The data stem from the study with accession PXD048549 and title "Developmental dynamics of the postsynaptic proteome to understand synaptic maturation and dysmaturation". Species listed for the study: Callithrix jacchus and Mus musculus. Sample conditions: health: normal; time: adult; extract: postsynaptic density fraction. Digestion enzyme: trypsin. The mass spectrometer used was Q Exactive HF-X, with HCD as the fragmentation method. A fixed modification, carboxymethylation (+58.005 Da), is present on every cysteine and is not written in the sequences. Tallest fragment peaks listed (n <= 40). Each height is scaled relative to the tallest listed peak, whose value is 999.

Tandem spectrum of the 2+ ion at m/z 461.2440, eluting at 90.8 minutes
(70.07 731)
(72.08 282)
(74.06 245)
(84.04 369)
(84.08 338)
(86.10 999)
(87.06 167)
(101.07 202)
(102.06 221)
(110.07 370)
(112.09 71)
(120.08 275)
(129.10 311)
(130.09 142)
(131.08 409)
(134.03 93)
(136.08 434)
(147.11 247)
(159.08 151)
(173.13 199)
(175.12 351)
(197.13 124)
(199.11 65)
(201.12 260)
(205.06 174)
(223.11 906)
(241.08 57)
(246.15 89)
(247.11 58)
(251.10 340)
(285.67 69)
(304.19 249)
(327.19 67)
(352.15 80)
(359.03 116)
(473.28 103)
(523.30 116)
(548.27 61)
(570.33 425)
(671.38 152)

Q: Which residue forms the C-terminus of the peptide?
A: Arginine (R)

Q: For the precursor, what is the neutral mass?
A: 920.473 Da, calculated as (m/z − 1.00728) × 2.

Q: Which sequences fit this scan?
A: SYTPNLAR (confident, 98%)

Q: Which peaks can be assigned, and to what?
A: 175.12 y1; 246.15 y2; 473.28 y4; 570.33 y5; 285.67 y5++; 671.38 y6; 251.10 b2; 352.15 b3; 327.19 y6-H2O++; 223.11 a2; 199.11 internal TP; 70.07 imm. P; 74.06 imm. T; 86.10 imm. L/I; 87.06 imm. N; 112.09 imm. R-NH3; 136.08 imm. Y

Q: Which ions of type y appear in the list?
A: y1, y2, y4, y5 and y6.

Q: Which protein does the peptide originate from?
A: Gamma-aminobutyric acid receptor subunit alpha-1 (Gabra1, P62812, Mus musculus), residues 373 to 380 (not unique: other genes encoding it, 1).

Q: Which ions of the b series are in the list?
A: b2 and b3.